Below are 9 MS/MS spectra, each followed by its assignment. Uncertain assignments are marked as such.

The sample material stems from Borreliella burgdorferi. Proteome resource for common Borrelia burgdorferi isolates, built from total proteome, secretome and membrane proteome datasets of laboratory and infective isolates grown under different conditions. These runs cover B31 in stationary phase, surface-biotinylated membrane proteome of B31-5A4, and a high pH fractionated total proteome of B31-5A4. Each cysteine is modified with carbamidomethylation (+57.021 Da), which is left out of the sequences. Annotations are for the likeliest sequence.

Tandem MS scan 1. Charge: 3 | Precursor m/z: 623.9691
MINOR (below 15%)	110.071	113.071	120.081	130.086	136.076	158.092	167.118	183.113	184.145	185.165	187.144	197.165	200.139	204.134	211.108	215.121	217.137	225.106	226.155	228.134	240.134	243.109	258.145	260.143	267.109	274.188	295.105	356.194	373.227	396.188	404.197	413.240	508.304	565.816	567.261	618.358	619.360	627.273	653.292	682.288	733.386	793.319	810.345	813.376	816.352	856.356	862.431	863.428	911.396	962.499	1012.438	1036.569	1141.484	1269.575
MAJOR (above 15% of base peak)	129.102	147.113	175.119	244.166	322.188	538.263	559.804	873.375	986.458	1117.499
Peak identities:
  147.113 y(1) +K
  244.166 y(2) +P
  404.197 y(3) +C
  567.261 y(4) +Y
  682.288 y(5) +D
  810.345 y(6) +Q
  911.396 y(7) +T
  1012.438 y(8) +T
  1141.484 y(9) +E
  1269.575 y(10) +K
  228.134 b(2) +LN
  356.194 b(3) +Q
  813.376 b(13)(2+)
  129.102 y(1)-H2O
  130.086 y(1)-NH3
  226.155 y(2)-H2O
  793.319 y(6)-NH3
  211.108 b(2)-NH3
  200.139 a(2)
  373.227 internal MLK
  136.076 Y immonium
Proposed peptide: LNQMLKETTQDYCPK isolated at M+1
P(correct): 99%
Chemical formula: C79H129N21O27S2

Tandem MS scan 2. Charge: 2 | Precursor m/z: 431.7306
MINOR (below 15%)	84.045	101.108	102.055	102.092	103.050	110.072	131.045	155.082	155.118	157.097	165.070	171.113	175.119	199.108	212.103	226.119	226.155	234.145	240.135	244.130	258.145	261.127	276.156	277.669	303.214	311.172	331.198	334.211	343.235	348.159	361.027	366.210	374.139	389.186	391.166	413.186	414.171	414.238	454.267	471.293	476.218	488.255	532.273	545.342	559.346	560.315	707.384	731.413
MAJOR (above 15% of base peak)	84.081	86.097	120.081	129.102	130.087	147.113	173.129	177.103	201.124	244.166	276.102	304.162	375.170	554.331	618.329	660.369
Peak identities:
  147.113 y(1) +K
  244.166 y(2) +P
  343.235 y(3) +V
  471.293 y(4) +Q
  618.329 y(5) +M(ox)
  731.413 y(6) +I
  366.210 y(6)(2+)
  129.102 y(1)-H2O
  130.087 y(1)-NH3
  226.155 y(2)-H2O
  454.267 y(4)-NH3
  554.331 y(5)-CH4SO
  334.211 y(6)-CH4SO(2+)
  102.055 a(1)
  375.170 internal M(ox)QV
  389.186 internal IM(ox)Q
  488.255 internal IM(ox)QV
  84.045 Q-NH3 immonium
  84.081 K-NH3 immonium
  86.097 L/I immonium
  101.108 K immonium
Proposed peptide: (ac)-SIM(ox)QVPK isolated at M+2
P(correct): 90%
Chemical formula: C37H65N9O12S

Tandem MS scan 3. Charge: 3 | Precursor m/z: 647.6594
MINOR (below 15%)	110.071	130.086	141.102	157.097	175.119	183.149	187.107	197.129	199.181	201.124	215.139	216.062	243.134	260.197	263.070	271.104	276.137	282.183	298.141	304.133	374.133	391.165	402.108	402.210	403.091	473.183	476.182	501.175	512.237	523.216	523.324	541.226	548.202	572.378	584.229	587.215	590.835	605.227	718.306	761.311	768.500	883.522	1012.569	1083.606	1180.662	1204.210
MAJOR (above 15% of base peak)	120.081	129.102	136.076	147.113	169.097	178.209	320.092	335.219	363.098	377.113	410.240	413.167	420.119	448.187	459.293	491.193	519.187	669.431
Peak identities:
  147.113 y(1) +K
  260.197 y(2) +L
  459.293 y(4) +AQ
  572.378 y(5) +I
  669.431 y(6) +P
  335.219 y(6)(2+)
  768.500 y(7) +V
  883.522 y(8) +D
  1012.569 y(9) +E
  1083.606 y(10) +A
  1180.662 y(11) +P
  590.835 y(11)(2+)
  129.102 y(1)-H2O
  130.086 y(1)-NH3
  282.183 internal IPA
  298.141 internal PAE
  304.133 internal M(ox)GV
  320.092 internal DM(ox)G
  410.240 internal PIAQ
  413.167 internal PAED
  512.237 internal PAEDV
  523.324 internal PIAQL
Proposed peptide: (ac)-GDM(ox)GVEIPAEDVPIAQLK isolated at M+1
P(correct): 90%
Chemical formula: C84H138N20O30S

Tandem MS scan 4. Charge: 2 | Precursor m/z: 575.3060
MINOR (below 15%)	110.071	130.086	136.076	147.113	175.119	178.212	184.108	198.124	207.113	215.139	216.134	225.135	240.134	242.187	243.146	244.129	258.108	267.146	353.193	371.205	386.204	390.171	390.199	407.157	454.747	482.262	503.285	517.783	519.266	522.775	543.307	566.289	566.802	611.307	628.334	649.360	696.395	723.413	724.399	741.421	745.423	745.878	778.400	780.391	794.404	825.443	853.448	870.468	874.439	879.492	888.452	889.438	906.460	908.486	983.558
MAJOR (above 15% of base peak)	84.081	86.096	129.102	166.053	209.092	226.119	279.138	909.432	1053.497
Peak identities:
  166.053 y(1) +M(ox)
  279.138 y(2) +L
  649.360 y(5) +KLE
  778.400 y(6) +E
  906.460 y(7) +Q
  517.783 y(8)(2+) +K
  243.146 b(2) +NK
  371.205 b(3) +Q
  741.421 b(6) +EKL
  870.468 b(7) +E
  983.558 b(8) +L
  215.139 y(2)-CH4SO
  390.171 y(3)-H2O
  888.452 y(7)-H2O
  889.438 y(7)-NH3
  225.135 b(2)-H2O
  226.119 b(2)-NH3
  353.193 b(3)-H2O
  723.413 b(6)-H2O
  724.399 b(6)-NH3
  853.448 b(7)-NH3
  566.289 prec-NH3(2+)
  386.204 internal KQE
  84.081 K-NH3 immonium
  86.096 L/I immonium
Proposed peptide: NKQEKLELM(ox) isolated at M+1
P(correct): 99%
Chemical formula: C48H85N13O17S

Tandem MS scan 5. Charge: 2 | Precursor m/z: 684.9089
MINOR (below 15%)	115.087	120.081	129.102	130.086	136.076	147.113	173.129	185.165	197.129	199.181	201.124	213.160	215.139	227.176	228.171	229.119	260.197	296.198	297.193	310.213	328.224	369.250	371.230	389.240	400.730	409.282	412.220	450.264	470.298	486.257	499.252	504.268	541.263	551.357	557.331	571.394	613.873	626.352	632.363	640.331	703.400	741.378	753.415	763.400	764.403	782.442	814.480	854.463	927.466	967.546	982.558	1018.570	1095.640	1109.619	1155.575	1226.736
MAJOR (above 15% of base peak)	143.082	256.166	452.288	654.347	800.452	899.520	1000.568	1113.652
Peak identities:
  147.113 y(1) +K
  260.197 y(2) +I
  389.240 y(3) +E
  504.268 y(4) +D
  632.363 y(5) +K
  703.400 y(6) +A
  800.452 y(7) +P
  400.730 y(7)(2+)
  899.520 y(8) +V
  450.264 y(8)(2+)
  1000.568 y(9) +T
  1113.652 y(10) +L
  557.331 y(10)(2+)
  1226.736 y(11) +I
  613.873 y(11)(2+)
  129.102 y(1)-H2O
  130.086 y(1)-NH3
  371.230 y(3)-H2O
  486.257 y(4)-H2O
  782.442 y(7)-H2O
  982.558 y(9)-H2O
  1095.640 y(10)-H2O
  227.176 a(2)
  173.129 internal TV-CO
  197.129 internal VP
  201.124 internal TV
  215.139 internal LT
  297.193 internal PAK
  310.213 internal ILT-H2O
  328.224 internal ILT
  412.220 internal PAKD
  541.263 internal PAKDE
  654.347 internal PAKDEI
Proposed peptide: (ac)-VILTVPAKDEIK isolated at M+1
P(correct): 90%
Chemical formula: C63H110N14O19

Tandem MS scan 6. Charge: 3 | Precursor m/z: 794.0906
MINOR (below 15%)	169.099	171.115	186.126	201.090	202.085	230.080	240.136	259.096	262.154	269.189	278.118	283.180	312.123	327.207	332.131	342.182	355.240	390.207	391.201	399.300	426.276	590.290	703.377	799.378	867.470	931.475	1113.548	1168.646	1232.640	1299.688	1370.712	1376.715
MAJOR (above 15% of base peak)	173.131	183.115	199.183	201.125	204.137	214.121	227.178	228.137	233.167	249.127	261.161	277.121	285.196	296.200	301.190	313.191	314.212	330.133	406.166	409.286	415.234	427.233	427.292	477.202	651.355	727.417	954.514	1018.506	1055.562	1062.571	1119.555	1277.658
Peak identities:
  204.137 y(2) +GK
  301.190 y(3) +P
  415.234 y(4) +N
  727.417 y(7) +PSK
  931.475 y(9) +GM(ox)
  1018.506 y(10) +S
  1119.555 y(11) +T
  1232.640 y(12) +L
  201.125 b(2) +IS
  314.212 b(3) +I
  427.292 b(4) +L
  186.126 y(2)-H2O
  283.180 y(3)-H2O
  867.470 y(9)-CH4SO
  954.514 y(10)-CH4SO
  1055.562 y(11)-CH4SO
  1168.646 y(12)-CH4SO
  1299.688 y(13)-CH4SO
  1370.712 y(14)-CH4SO
  183.115 b(2)-H2O
  296.200 b(3)-H2O
  409.286 b(4)-H2O
  173.131 a(2)
  399.300 a(4)
  199.183 internal IL-CO
  201.090 internal EA
  227.178 internal IL
  233.167 internal LF-CO
  249.127 internal FE-CO
  259.096 internal EE
  261.161 internal LF
  277.121 internal FE
  312.123 internal EEA-H2O
  313.191 internal PSK
  330.133 internal EEA
  332.131 internal EAM
  390.207 internal LFE
  406.166 internal FEE
  427.233 internal PSKN
  477.202 internal FEEA
Proposed peptide: ISILLFEEAMLTSGM(ox)PSKNPGK isolated at M+1
P(correct): 99%
Chemical formula: C105H175N25O33S2

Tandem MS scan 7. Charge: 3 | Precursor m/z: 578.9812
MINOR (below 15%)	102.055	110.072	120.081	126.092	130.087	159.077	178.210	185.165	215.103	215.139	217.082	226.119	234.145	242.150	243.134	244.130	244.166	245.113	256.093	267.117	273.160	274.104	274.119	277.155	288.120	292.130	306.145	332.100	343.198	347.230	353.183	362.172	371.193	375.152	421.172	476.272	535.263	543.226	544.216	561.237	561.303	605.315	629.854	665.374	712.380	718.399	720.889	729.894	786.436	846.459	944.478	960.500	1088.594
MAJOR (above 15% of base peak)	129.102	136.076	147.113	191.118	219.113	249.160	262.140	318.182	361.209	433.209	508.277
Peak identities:
  147.113 y(1) +K
  234.145 y(2) +S
  347.230 y(3) +L
  476.272 y(4) +E
  605.315 y(5) +E
  718.399 y(6) +I
  846.459 y(7) +Q
  960.500 y(8) +N
  1088.594 y(9) +K
  629.854 y(10)(2+) +K(ac)
  665.374 y(11)(2+) +A
  729.894 y(12)(2+) +E
  786.436 y(13)(2+) +L
  277.155 b(2) +YL
  129.102 y(1)-H2O
  130.087 y(1)-NH3
  720.889 y(12)-H2O(2+)
  249.160 a(2)
  353.183 internal EAK(ac)-H2O
  371.193 internal EAK(ac)
  102.055 E immonium
  126.092 K(ac)-NH3 immonium
  136.076 Y immonium
Proposed peptide: YLEAK(ac)KNQIEELSK
P(correct): 80%
Next best: (ac)-YLEAKKNQIEELSK 10%; YLEAKK(ac)NQIEELSK 5%

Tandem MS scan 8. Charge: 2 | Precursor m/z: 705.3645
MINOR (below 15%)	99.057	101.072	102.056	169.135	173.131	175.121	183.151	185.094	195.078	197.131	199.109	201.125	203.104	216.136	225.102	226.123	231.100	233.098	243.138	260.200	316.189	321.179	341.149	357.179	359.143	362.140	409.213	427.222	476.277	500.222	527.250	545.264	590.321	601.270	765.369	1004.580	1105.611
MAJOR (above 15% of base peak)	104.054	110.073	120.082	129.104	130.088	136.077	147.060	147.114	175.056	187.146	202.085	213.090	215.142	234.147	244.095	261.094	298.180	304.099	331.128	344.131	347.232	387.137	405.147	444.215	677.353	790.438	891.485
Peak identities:
  147.114 y(1) +K
  234.147 y(2) +S
  347.232 y(3) +L
  476.277 y(4) +E
  590.321 y(5) +N
  677.353 y(6) +S
  790.438 y(7) +I
  891.485 y(8) +T
  1004.580 y(9) +L
  1105.611 y(10) +T
  129.104 y(1)-H2O
  130.088 y(1)-NH3
  216.136 y(2)-H2O
  298.180 internal TLT-H2O
  316.189 internal TLT
  331.128 internal SNE
  357.179 internal NEL
  444.215 internal ISNE
  102.056 E immonium
  104.054 M immonium
Proposed peptide: (ac)-METLTISNELSK isolated at M+2
P(correct): 99%
Chemical formula: C59H102N14O23S

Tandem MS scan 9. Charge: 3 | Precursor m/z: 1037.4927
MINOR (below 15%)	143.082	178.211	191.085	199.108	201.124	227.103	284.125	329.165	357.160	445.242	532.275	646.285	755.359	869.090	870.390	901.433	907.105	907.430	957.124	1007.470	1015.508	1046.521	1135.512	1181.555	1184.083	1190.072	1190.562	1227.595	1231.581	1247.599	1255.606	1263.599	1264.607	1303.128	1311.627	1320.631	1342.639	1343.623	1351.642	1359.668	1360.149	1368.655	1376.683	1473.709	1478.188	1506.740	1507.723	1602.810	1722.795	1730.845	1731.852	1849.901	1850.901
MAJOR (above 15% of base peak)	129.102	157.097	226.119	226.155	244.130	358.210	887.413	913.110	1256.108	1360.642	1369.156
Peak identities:
  358.210 y(3) +PKN
  445.242 y(4) +S
  532.275 y(5) +S
  887.413 y(8) +PEE
  1015.508 y(9) +K
  1231.581 y(11) +SE
  1360.642 y(12) +E
  1473.709 y(13) +I
  1730.845 y(15) +EK
  1046.521 y(18)(2+) +N(deam)FV
  1184.083 y(20)(2+) +FQ
  1227.595 y(21)(2+) +S
  1256.108 y(22)(2+) +G
  1320.631 y(23)(2+) +E
  1369.156 y(24)(2+) +P
  913.110 y(24)(3+)
  1478.188 y(26)(2+) +SM
  244.130 y(2)-NH3
  870.390 y(8)-NH3
  1342.639 y(12)-H2O
  1343.623 y(12)-NH3
  1247.599 y(22)-NH3(2+)
  1311.627 y(23)-H2O(2+)
  1360.149 y(24)-H2O(2+)
  199.108 internal PE-CO
  226.155 internal KP
  227.103 internal PE
  284.125 internal PEG
  646.285 internal PEGSFQ
  1731.852 y(15) M+1
Proposed peptide: (ac)-ISMPEGSFQN(deam)FVEKIESEKPEESSPKN
P(correct): 85%
Next best: (ac)-ISMPEGSFQ(deam)NFVEKIESEKPEESSPKN 10%
Chemical formula: C135H208N32O50S | Precursor error: +4.0 ppm